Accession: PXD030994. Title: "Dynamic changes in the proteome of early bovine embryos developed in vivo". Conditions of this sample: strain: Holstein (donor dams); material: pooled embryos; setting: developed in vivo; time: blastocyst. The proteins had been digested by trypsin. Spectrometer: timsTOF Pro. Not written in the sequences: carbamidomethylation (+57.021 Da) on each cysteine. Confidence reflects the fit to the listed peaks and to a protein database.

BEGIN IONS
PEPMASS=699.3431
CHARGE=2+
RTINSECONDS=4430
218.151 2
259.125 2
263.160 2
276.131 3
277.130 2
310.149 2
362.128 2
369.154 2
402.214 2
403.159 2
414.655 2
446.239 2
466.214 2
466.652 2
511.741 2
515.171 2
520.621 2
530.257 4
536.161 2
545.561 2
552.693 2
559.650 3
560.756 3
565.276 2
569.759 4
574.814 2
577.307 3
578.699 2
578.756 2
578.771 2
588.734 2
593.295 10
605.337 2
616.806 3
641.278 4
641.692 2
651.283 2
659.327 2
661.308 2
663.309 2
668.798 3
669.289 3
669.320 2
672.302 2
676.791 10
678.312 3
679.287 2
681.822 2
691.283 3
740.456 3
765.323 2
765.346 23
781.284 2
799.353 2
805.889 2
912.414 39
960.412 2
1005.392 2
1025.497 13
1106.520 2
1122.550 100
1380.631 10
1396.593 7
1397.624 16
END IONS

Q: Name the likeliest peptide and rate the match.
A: FQPLFGDFAAER
Confidence in the match: firm

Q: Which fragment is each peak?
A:
1122.550 y10
912.414 y8
765.346 y7
1025.497 y9
593.295 y5
530.257 internal PLFGD
616.806 y11-H2O++
276.131 b2

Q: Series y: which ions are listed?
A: y5, y7, y8, y9 and y10.